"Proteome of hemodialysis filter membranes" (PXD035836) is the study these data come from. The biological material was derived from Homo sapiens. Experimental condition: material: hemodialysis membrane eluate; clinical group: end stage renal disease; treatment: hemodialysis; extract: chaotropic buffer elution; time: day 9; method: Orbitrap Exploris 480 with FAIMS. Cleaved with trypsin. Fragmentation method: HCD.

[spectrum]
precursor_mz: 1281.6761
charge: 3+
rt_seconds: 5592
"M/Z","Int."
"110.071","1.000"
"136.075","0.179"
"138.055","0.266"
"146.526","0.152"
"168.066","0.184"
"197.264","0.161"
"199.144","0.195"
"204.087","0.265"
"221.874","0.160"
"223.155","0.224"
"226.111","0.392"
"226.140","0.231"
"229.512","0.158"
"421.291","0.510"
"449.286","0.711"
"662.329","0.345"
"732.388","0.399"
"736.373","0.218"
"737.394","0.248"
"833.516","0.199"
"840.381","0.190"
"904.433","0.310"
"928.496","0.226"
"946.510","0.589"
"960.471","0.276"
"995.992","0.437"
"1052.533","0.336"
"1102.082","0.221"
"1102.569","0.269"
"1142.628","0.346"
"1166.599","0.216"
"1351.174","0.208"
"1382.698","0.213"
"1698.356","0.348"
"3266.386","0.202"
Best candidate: VVLHPDFNIQNYNHDIALVQLQEPVPLGPHVMPV (prob. 0.90)
PTMs: none
Chemical formula: C177H272N46O48S
Calculated mass: 3841.9978 Da
Intensity explained: 51%
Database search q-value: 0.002
Peptide ends: one end was not made by the enzyme
Identified fragments: 736.37: y7; 946.51: y9; 1142.63: y11; 199.14: b2; 449.29: b4; 960.47: b16(2+); 995.99: b17(2+); 1052.53: b18(2+); 1102.08: b19(2+); 1351.17: b23(2+); 1382.70: y13-NH3; 421.29: a4; 110.07: imm H; 136.08: imm Y